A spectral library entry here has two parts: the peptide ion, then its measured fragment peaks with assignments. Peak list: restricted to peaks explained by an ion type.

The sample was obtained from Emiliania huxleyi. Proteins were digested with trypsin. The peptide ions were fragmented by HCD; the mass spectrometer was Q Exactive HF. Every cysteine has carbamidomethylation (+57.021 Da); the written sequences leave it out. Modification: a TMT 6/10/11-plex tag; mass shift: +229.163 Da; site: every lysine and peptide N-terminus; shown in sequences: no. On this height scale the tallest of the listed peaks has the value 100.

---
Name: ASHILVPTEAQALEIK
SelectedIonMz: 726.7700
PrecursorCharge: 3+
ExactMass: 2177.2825
peak_list:
  171.113: 7  # internal PT-CO
  181.097: 12  # internal PT-H2O
  199.108: 9  # internal PT
  230.170: 100  # cleaved tag
  263.153: 14  # b(3)++
  273.213: 8  # a(1)
  301.207: 14  # b(1)
  310.140: 10  # internal PTE-H2O
  319.695: 25  # b(4)++
  328.150: 9  # internal PTE
  376.237: 13  # b(5)++
  376.276: 63  # y(1)
  388.239: 10  # b(2)
  399.187: 9  # internal PTEA
  489.360: 26  # y(2)
  497.304: 10  # a(3)
  525.299: 55  # b(3)
  618.403: 16  # y(3)
  638.383: 26  # b(4)
  731.486: 11  # y(4)
  751.467: 23  # b(5)
  850.535: 14  # b(6)
Estimated confidence: 0.99